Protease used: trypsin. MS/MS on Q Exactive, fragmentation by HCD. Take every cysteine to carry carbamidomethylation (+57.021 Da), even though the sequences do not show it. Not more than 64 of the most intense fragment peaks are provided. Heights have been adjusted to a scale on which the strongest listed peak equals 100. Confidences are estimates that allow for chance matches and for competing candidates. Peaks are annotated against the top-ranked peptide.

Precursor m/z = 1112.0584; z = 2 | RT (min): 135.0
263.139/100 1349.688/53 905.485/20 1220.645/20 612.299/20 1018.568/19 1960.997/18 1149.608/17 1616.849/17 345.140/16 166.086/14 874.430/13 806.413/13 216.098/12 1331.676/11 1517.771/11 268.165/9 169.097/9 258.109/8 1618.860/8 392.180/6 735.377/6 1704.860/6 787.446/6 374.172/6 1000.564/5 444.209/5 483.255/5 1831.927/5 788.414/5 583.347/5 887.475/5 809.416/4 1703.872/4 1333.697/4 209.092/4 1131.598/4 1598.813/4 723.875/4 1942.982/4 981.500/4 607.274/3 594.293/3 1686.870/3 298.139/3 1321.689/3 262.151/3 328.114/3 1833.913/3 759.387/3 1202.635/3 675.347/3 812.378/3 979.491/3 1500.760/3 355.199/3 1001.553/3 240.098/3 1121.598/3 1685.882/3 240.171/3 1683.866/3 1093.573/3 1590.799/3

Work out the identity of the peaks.
y1 +F at 166.086; y2 +P at 263.139; y3 +E at 392.180; y5 +SQ at 607.274; y8 +PAV at 874.430; b2 +EQ at 258.109; b7 at 735.377; b8 +A at 806.413; b9 +V at 905.485; b10 +L at 1018.568; b11 +M at 1149.608; b12 +A at 1220.645; b13 +E at 1349.688; b13^2+ at 675.347; b14^2+ +P at 723.875; b15 +A at 1517.771; b15^2+ at 759.387; b16 +V at 1616.849; b17 +S at 1703.872; b18 +Q at 1831.927; b19 +E at 1960.997; y3-18 at 374.172; b2-18 at 240.098; b8-18 at 788.414; b9-18 at 887.475; b10-18 at 1000.564; b10-17 at 1001.553; b11-18 at 1131.598; b12-18 at 1202.635; b13-18 at 1331.676; b15-17 at 1500.760; b17-18 at 1685.882; b17-17 at 1686.870; b19-18 at 1942.982; a13 at 1321.689; internal PA at 169.097; internal SQ at 216.098; internal PAV at 268.165; internal AEP at 298.139; internal SQE at 345.140; internal PAVS at 355.199; internal VSQE at 444.209; internal PAVSQ at 483.255; internal PAVSQE at 612.299

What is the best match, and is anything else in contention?
EQLGLGHAVLMAEPAVSQEPF [near certain, 99%]

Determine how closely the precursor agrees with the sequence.
Since the calculated m/z is 1112.0594, the error works out to -0.9 ppm.

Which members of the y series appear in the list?
y1, y2, y3, y5 and y8.

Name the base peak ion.
Peak at m/z 263.139, assigned y2: the last 2 residues (PF), charge 1+.